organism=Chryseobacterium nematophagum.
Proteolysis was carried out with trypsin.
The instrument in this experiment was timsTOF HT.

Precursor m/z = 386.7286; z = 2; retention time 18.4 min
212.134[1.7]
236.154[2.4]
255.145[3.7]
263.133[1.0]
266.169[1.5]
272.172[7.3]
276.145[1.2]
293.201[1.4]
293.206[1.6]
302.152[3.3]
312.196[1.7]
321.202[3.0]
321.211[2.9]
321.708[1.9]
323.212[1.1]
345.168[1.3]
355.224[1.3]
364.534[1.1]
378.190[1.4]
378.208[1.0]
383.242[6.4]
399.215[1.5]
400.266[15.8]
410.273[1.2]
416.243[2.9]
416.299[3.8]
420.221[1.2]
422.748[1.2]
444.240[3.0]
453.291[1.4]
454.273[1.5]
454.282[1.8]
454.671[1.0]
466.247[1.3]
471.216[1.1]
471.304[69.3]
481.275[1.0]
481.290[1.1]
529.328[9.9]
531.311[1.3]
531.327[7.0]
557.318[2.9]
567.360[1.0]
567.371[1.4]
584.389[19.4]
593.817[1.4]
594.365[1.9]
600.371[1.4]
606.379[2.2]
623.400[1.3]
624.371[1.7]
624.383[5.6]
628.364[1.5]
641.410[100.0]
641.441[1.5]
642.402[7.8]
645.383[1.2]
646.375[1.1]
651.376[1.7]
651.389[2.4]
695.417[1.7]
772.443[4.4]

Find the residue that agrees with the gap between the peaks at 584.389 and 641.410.
The two peaks differ by 57.021; this matches glycine (G), residue mass 57.021.

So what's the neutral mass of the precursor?
771.443 Da, the result of (m/z minus 1.00728) times 2.

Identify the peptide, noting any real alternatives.
MGLAKPR
ID confidence: firm, 99%

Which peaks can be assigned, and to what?
  641.410 y6
  471.304 y4
  584.389 y5
  400.266 y3
  272.172 y2
  383.242 y3-NH3
  624.383 y6-NH3
  255.145 y2-NH3
  302.152 b3
  321.211 y6²⁺
  236.154 y4²⁺
  454.273 y4-NH3
  453.291 y4-H2O
  410.273 internal LAKP
  567.360 y5-NH3

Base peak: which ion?
The ion at m/z 641.410 is y6, corresponding to the last 6 residues (GLAKPR), charge 1+.

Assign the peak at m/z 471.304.
Ion y4 is the peak at m/z 471.304: the last 4 residues (AKPR), charge 1+.

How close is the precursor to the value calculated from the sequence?
The calculated m/z equals 386.7285; accordingly, the error equals +0.2 ppm.